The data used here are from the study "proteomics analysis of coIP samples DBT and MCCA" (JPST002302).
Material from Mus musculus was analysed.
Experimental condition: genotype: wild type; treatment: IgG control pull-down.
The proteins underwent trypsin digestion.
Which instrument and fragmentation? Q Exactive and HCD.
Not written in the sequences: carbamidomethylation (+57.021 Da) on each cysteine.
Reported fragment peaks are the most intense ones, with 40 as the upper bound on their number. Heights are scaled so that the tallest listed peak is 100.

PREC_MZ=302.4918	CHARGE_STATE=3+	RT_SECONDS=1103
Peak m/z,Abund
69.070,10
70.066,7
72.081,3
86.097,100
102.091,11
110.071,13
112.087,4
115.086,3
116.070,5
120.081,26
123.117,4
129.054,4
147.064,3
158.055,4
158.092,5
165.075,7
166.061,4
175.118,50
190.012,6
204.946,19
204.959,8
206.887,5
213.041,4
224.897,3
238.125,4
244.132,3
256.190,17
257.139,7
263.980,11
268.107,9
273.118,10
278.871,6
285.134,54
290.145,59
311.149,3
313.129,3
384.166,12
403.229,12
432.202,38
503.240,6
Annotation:
y(1)+	175.118
y(2)+	290.145
y(3)+	403.229
b(2)+	285.134
b(3)+	432.202
b(4)+	503.240
y(1)-NH3+	158.092
y(2)-NH3+	273.118
a(2)+	257.139
immonium L/I	86.097
immonium H	110.071
immonium R-NH3	112.087
immonium F	120.081
Likeliest peptide: FHFAIDR
ID confidence: 98%
Modifications: none
Elemental formula: C43H60N12O10
Precursor mass error: -2.2 ppm
Explained intensity: 68%
From protein: 5-oxoprolinase (Oplah, Q8K010)
Residues: 8-14
Species: Mus musculus
Observed mass: 904.454 Da